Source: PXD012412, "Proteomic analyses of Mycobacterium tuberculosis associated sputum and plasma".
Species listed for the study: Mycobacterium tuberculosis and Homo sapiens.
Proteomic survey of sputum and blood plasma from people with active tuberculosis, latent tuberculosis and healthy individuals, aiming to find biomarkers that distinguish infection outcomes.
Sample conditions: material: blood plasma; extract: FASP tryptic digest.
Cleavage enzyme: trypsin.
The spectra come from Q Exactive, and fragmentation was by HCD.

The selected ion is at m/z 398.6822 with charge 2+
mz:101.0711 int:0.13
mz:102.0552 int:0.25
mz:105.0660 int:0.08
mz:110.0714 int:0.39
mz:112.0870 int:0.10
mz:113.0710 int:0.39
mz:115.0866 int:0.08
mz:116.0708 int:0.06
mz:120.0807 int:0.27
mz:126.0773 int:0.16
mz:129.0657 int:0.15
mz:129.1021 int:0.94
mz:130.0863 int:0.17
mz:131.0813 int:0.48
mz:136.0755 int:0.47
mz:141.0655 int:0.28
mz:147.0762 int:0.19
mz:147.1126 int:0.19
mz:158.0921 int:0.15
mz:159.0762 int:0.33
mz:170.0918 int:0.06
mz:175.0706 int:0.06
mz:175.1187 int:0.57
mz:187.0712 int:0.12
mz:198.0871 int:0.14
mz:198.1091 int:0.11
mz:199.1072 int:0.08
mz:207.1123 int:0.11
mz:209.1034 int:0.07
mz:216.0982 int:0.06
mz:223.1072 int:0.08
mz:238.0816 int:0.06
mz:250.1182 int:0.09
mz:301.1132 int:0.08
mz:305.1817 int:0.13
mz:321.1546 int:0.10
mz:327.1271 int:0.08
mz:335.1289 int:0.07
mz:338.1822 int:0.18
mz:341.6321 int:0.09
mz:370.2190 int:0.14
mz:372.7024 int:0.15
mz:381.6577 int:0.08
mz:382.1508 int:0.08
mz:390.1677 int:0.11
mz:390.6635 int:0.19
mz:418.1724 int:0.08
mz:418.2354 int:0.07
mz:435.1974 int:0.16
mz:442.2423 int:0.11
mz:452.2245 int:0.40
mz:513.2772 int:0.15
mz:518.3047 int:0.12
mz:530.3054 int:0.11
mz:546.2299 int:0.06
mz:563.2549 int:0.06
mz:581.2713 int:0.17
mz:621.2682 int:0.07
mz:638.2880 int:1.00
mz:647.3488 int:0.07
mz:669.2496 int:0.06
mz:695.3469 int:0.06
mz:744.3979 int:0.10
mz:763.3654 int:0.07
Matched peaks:
* 175.1187 = y1
* 338.1822 = y2
* 452.2245 = y3
* 581.2713 = y4
* 638.2880 = y5
* 159.0762 = b2
* 216.0982 = b3
* 158.0921 = y1-NH3
* 321.1546 = y2-NH3
* 435.1974 = y3-NH3
* 563.2549 = y4-H2O
* 621.2682 = y5-NH3
* 141.0655 = b2-H2O
* 198.0871 = b3-H2O
* 327.1271 = b4-H2O
* 131.0813 = a2
* 390.1677 = p-NH3^2+
* 187.0712 = internal GE
* 301.1132 = internal GEN
* 102.0552 = imm. E
* 112.0870 = imm. R-NH3
* 136.0755 = imm. Y
Peptide call: GTGENYR (99%)
PTMs: none
Calculated monoisotopic mass: 795.3511 Da
Precursor error: -1.6 ppm
Bonds covered: 5 of 6
Organism: Homo sapiens
Order not shown by the fragments: G1-T2